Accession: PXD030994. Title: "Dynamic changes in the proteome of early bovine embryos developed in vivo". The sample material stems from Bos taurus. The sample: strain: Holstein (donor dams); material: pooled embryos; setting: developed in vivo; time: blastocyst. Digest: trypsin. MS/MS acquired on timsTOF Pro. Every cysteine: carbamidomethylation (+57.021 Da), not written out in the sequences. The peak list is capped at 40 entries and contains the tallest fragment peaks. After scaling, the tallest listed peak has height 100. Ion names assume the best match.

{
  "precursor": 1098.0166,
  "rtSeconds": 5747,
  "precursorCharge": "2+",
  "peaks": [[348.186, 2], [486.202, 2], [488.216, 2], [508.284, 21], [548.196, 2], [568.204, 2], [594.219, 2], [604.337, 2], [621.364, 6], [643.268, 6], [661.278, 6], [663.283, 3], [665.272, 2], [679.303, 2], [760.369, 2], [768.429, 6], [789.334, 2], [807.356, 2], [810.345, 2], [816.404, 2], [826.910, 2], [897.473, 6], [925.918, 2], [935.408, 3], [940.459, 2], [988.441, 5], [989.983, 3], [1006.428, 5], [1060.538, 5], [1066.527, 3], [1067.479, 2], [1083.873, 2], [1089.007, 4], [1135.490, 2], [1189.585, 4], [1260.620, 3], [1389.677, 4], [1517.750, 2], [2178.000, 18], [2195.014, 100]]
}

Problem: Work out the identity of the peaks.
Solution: y4 (508.28) | y5 +L (621.36) | y6 +F (768.43) | y7 +E (897.47) | y8 +Y (1060.54) | y9 +E (1189.59) | y10 +A (1260.62) | y16 2+ (989.98) | b6 (679.30) | b7 +Q (807.36) | b8 +Q (935.41) | b9 +A (1006.43) | b10 +E (1135.49) | y5-NH3 (604.34) | b5-H2O (548.20) | b6-H2O (661.28) | b7-H2O (789.33) | b9-H2O (988.44) | precursor-H2O 2+ (1089.01) | precursor (2195.01)

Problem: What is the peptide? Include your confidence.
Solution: ESTM[+15.9949]TLQQAEYEFLSFVR
How sure: 99%

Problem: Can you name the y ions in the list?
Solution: y4, y5, y6, y7, y8, y9, y10 and y16.

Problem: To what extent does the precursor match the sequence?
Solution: Compared with the calculated m/z (1098.0199), the error amounts to -3.0 ppm.

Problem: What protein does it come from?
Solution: Oligoribonuclease, mitochondrial (REXO2, A2VE52), residues 112 to 129.